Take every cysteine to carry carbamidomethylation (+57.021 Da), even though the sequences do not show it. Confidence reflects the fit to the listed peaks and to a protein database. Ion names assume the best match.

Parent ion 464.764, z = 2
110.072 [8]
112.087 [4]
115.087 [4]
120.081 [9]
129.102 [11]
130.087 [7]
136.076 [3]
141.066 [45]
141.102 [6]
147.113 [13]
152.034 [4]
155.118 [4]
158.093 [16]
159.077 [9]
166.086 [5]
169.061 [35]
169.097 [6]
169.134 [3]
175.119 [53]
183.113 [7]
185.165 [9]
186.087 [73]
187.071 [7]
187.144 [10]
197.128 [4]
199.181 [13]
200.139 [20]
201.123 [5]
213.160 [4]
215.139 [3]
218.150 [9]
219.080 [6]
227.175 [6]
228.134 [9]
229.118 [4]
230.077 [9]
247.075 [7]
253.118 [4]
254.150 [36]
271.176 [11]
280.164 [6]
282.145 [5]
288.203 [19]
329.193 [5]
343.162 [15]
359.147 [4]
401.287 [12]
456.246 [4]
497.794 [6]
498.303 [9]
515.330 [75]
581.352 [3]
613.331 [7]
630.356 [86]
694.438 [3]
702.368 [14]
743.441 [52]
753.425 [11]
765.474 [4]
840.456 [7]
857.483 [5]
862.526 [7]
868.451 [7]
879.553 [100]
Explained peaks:
| m/z | ion |
|---|---|
| 112.087 | immonium R-NH3 |
| 158.093 | a2 |
| 169.061 | b2-NH3 |
| 175.119 | y1 |
| 186.087 | b2 |
| 199.181 | internal LL-CO |
| 200.139 | internal NI-CO |
| 201.123 | internal ID-CO |
| 227.175 | internal LL |
| 228.134 | internal NI |
| 229.118 | internal ID |
| 230.077 | internal DN |
| 271.176 | a3 |
| 282.145 | b3-NH3 |
| 288.203 | y2 |
| 343.162 | internal NID |
| 401.287 | y3 |
| 456.246 | p-NH3^2 |
| 498.303 | y4-NH3 |
| 515.330 | y4 |
| 613.331 | y5-NH3 |
| 630.356 | y5 |
| 743.441 | y6 |
| 840.456 | y7-NH3 |
| 857.483 | y7 |
Matches:
#1 ANIDNLLR | confident
Molecular formula: C39H69N13O13; Theoretical neutral mass: 927.5138 Da; Explained intensity: 57%; Bond coverage: 7 of 7; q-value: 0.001

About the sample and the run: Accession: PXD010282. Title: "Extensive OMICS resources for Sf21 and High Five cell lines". The study covers Spodoptera frugiperda and Trichoplusia ni. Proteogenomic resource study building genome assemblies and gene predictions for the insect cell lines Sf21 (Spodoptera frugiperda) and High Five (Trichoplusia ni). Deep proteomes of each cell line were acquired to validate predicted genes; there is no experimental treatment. Sample conditions: strain: Sf21; material: cells; extract: tryptic peptides, high pH reversed-phase prefractionated; method: MaxQuant Andromeda peak list, HCD FTMS. Proteins were proteolysed with trypsin. Peaks come from MaxQuant's processed lists, in which most multiply charged fragments are given as 1+.